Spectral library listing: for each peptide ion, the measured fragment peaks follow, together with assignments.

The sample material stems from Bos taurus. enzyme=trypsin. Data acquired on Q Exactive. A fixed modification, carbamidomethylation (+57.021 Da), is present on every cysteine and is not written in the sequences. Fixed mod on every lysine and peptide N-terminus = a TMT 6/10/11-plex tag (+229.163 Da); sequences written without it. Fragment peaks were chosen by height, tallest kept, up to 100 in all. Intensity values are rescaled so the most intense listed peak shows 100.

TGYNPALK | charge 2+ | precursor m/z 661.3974
100.103|2,101.071|4
110.072|30,112.087|7
115.087|5,116.071|6
133.043|3,136.076|11 [imm. Y]
141.102|3,157.097|3
157.132|3,158.092|8
169.097|4,173.150|5
175.119|55,175.156|10
176.159|11,185.091|3
186.153|3,188.160|16
200.140|3,212.103|4
228.134|2,229.166|3
230.170|100 [cleaved tag],248.181|22
271.175|3,273.119|3
283.140|3 [internal NPA],287.192|5
290.146|7,303.223|10 [a1]
317.203|3,331.217|21 [b1]
333.180|2,360.245|4 [a2]
370.172|4,376.276|36 [y1]
382.237|2,385.218|2
387.197|2,388.240|17 [b2]
394.672|4,432.230|8
444.302|6,468.275|3
489.359|17 [y2],494.252|3
494.692|6,495.195|7
500.327|3,501.324|3
523.308|15 [a3],533.275|2
551.303|18 [b3],557.388|5
560.397|6 [y3],567.346|3
620.316|3,634.324|3
637.350|11 [a4],638.863|4
639.372|4,651.867|3
652.385|8 [prec-H2O++],652.885|12 [prec-NH3++]
656.443|3,657.449|45 [y4]
665.345|39 [b4],679.275|3
704.367|4,705.361|7
727.375|4,762.393|6 [b5]
771.494|9 [y5],782.938|3
788.394|4,805.439|5 [a6]
806.415|7,833.435|14 [b6]
889.510|6,890.488|4
902.974|4,911.482|4
918.519|3 [a7],919.506|3
934.550|4 [y6],946.519|9 [b7]
964.524|3,991.585|7 [y7]
1033.536|4,1074.564|3
1092.623|7,1146.628|4
1147.638|5,1148.625|2
1162.623|4,1163.648|21
1164.655|25,1165.660|28
Est. probability: 0.99

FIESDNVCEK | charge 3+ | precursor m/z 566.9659
101.071|7,102.001|3
102.056|14 [imm. E],110.072|39
112.087|5,115.087|15
116.017|5,116.071|4
120.081|17 [imm. F],133.043|15 [imm. C(cam)]
136.076|14,141.102|3
158.093|4,159.092|11
169.097|3,173.149|5
175.119|17,175.155|5
176.160|7,181.061|7
181.096|4,183.113|4
183.149|9,184.096|5
186.153|4,188.160|8
198.087|5,198.124|4
199.071|4,203.066|4
209.090|5,211.144|3
226.119|23,227.103|3
229.118|5,229.167|5
230.170|100 [cleaved tag],248.181|34
254.115|4,257.140|3
262.085|4,276.198|5
277.129|3,278.113|6
285.135|4,295.141|14
301.206|3,312.162|8
313.243|3,315.261|3
330.167|4 [internal IES],330.271|3
333.177|6 [y3++],339.236|4
340.163|9,343.255|4
347.708|10,349.244|5 [a1]
367.229|19,376.276|62 [y1]
377.237|19 [b1],400.275|3
412.230|4,425.249|3
452.317|3,462.329|4 [a2]
473.335|4,480.313|15
487.310|11 [y2-H2O],490.322|22 [b2]
491.314|5,505.319|49 [y2]
515.300|9,546.309|3
579.383|9,586.337|11
591.370|4 [a3],618.406|10
619.363|24 [b3],629.378|3
632.826|11,641.337|6
657.378|17,665.349|45 [y3]
673.409|5,688.388|4 [b4-H2O]
693.398|3,694.408|21
706.400|7 [b4],764.422|3 [y4]
770.465|5,795.459|5
803.414|3 [b5-H2O],821.425|34 [b5]
823.450|18,828.540|3
907.469|5 [a6],935.467|27 [b6]
975.537|9,1034.530|4 [b7]
Est. probability: 0.99

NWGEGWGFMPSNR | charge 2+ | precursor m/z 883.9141
101.072|6,102.055|3 [imm. E]
104.053|5 [imm. M],110.072|45
112.088|15 [imm. R-NH3],114.103|4
115.087|8,116.071|11
120.081|29 [imm. F],132.081|4
136.076|28,141.103|7
151.087|5,155.082|4
158.093|13 [y1-NH3],159.092|21 [imm. W]
169.098|9,173.129|8
173.150|4,175.119|72 [y1]
175.155|5,176.160|6
179.081|6,181.097|9
185.091|4,186.153|4
187.108|6,188.160|9
199.108|6,201.123|6
212.103|4,213.101|6
224.102|6,227.102|6
228.134|4,230.171|78 [cleaved tag]
248.181|69,255.109|4
272.136|11 [y2-NH3],273.213|9
276.098|5,289.162|6 [y2]
298.144|4,301.209|10
316.219|5 [a1],339.113|15
342.130|5,344.214|14 [b1]
367.107|7,376.276|18
385.221|4,388.240|8
402.251|7,427.182|4
457.205|7,473.329|6
474.233|7,489.257|4
504.335|4,515.333|5
535.308|4,556.225|5
587.323|4,618.299|4
622.340|7,635.377|6
697.014|4,699.418|9
712.225|8,715.448|8
717.365|6,721.410|6
773.373|3 [b5],798.436|4
806.395|3,806.907|4
828.531|5,830.994|8
832.393|5,838.405|4
843.393|5,843.880|3
851.909|84,852.410|100
852.971|58,853.488|38
875.280|7,875.978|5
931.466|4,988.356|4
991.598|4,1006.544|11
1016.480|5 [b7],1052.454|4
1057.389|6,1075.401|9
1163.544|4 [b8],1188.484|7
1336.711|4,1610.681|3
Est. probability: 0.99

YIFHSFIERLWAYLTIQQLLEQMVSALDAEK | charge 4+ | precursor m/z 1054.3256
101.071|42 [imm. Q],102.055|10 [imm. E]
104.053|8 [imm. M],110.072|14 [imm. H]
120.081|26 [imm. F],121.029|11
136.076|24 [imm. Y],138.055|62
144.066|7,146.092|8
159.092|12 [imm. W],167.034|8
168.066|27,169.097|7
186.076|16,187.144|15 [internal LT-CO]
197.044|7,197.128|9 [internal LT-H2O]
199.180|12 [internal LL-CO],204.087|45
212.102|12,214.155|8 [internal IQ-CO]
215.139|15 [internal LT],227.176|9 [internal LL]
230.170|71 [cleaved tag],239.113|12
240.098|26 [internal EQ-H2O],242.150|21 [internal IQ]
243.134|15 [internal IE],248.180|13
257.124|29 [internal QQ],258.107|15 [internal EQ]
260.106|8 [internal QM],274.092|21
281.124|19,290.086|11
299.137|7,325.188|8
352.196|7,353.179|13 [internal LEQ-H2O]
359.176|6 [internal QMV],366.140|12
370.210|18 [internal IQQ],371.194|11 [internal LEQ]
376.276|100 [y1],380.193|11
393.234|18 [b1],439.243|9 [b5++]
473.330|16,505.319|51 [y2]
576.356|83 [y3],598.326|7 [b12+++]
652.683|13 [b13+++],653.384|15 [b3]
690.377|18 [b14+++],691.382|91 [y4]
712.388|10,718.057|30
724.059|15 [b15+++],755.748|8
768.429|11 [b10++],790.440|8 [b4]
804.465|75 [y5],804.779|18
810.446|7,847.126|25 [b18+++]
861.474|30 [b11++],875.506|42 [y6]
884.826|19 [b19+++],896.989|38 [b12++]
944.519|9 [y7-H2O],961.531|9
962.536|83 [y7],964.527|12
978.524|72 [b13++],1035.065|68 [b14++]
1052.236|13,1060.582|7
1061.604|48 [y8],1063.583|20
1076.583|57 [b15-H2O++],1078.062|8
1085.588|67 [b15++],1128.626|9
1133.128|28 [b16-H2O++],1142.128|23 [b16++]
1192.649|27 [y9],1206.167|47 [b17++]
1207.630|15,1214.665|8
1270.194|27 [b18++],1270.694|49 [b18++ 13C]
1320.688|8 [y10],1326.739|19 [b19++]
1327.718|16,1383.778|13
1447.780|8 [b21++],1448.289|17 [b21++ 13C]
1448.763|7,1449.718|10
Est. probability: 0.99

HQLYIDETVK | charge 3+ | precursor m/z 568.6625
101.071|19 [imm. Q],102.055|10 [imm. E]
110.072|70 [imm. H],112.087|4
116.071|3,119.050|5
120.081|11,133.043|3
136.076|94 [imm. Y],141.102|3
156.123|4,157.134|5
158.092|4,170.120|3
173.128|8 [internal TV-CO],173.150|4
175.119|12,175.156|10
181.061|3,183.113|2 [internal TV-H2O]
185.092|4,186.153|4
188.160|11,192.631|12
201.123|5 [internal TV],213.087|5
214.155|2,217.082|7 [internal DE-CO]
219.149|4,229.117|6 [internal ID]
229.167|4,230.170|100 [cleaved tag]
234.150|9,245.076|8 [internal DE]
247.646|3,248.148|58 [b2++]
248.180|70,249.159|12 [internal LY-CO]
274.187|2,277.154|4 [internal LY]
282.179|6,290.187|3
290.692|29,304.690|36 [b3++]
313.244|3,315.259|3
328.114|5 [internal DET-H2O],330.271|3
331.253|2,339.235|5 [a1]
343.254|4,344.214|2 [y4-H2O++]
346.125|3 [internal DET],359.251|2 [y1-NH3]
367.229|39 [b1],372.224|12
375.274|3,376.275|91 [y1]
377.237|3,384.256|4
386.220|13 [b4++],392.182|4 [internal YID]
412.275|2,447.314|3
467.294|4 [a2],473.331|8
475.344|35 [y2],489.360|3
491.285|2,494.286|3
495.288|63 [b2],500.276|7 [b6++]
505.321|9,575.288|2
576.392|27 [y3],580.378|7 [a3]
590.353|2,604.294|6
607.373|3,608.372|51 [b3]
642.377|5,649.356|3
671.368|3,671.618|3
687.427|7 [y4-H2O],705.434|15 [y4]
717.375|2,743.439|7 [a4]
771.434|26 [b4],802.452|4 [y5-H2O]
820.460|26 [y5],822.459|2
846.420|3,884.524|3 [b5]
933.544|7 [y6],934.560|3
977.602|2,979.594|2
980.583|9,999.541|5 [b6]
Est. probability: 0.99